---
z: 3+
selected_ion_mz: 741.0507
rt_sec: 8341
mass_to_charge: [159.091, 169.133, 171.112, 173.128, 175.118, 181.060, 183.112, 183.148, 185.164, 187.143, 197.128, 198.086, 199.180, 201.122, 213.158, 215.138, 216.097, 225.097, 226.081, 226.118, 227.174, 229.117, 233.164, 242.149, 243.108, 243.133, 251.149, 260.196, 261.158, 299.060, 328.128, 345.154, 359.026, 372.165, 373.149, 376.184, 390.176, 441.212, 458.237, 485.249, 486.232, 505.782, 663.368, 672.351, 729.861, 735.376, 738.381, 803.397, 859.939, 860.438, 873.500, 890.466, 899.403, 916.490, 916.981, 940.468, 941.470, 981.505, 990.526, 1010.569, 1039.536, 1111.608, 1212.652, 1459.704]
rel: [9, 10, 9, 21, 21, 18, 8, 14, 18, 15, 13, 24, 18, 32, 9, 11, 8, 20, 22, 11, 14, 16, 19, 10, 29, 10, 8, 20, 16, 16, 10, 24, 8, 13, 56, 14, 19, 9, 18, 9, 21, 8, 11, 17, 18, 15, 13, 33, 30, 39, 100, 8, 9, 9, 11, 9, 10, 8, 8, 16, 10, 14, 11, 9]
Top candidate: QNFLLFDMTTHPLTNSTIK
How sure: 99%
Monoisotopic mass: 2220.1249 Da
Error: +2.4 ppm
Explained intensity: 62%
Protein: Golgi phosphoprotein 3 (LOC115592890, A0A671UP43)
Taxon: Sparus aurata
Residues whose order the peaks leave open: Q1-N2, P12-L13, T14-T17, I18-K19
Marked peaks: 187.143 = LT-CO internal | 197.128 = LT-H2O internal | 198.086 = TN-H2O internal | 199.180 = LL-CO internal | 215.138 = LT internal | 216.097 = TN internal | 225.097 = b2-H2O | 226.081 = b2-NH3 | 227.174 = LL internal | 233.164 = FL-CO internal | 243.108 = b2 | 260.196 = y2 | 261.158 = FL internal | 372.165 = b3-H2O | 373.149 = b3-NH3 | 376.184 = LFD internal | 390.176 = b3 | 485.249 = b4-H2O | 486.232 = b4-NH3 | 505.782 = y9^2+ | 663.368 = y6 | 672.351 = y12^2+ | 729.861 = y13^2+ | 735.376 = p-NH3^3+ | 803.397 = y14^2+ | 859.939 = y15^2+ | 860.438 = y15^2+ iso1 | 873.500 = y8 | 916.490 = y16^2+ | 981.505 = y17-NH3^2+ | 1111.608 = y10 | 1212.652 = y11

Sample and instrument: Species sampled: Sparus aurata. Enzymatic digestion was performed using trypsin. Measurements were performed with Q Exactive as the instrument.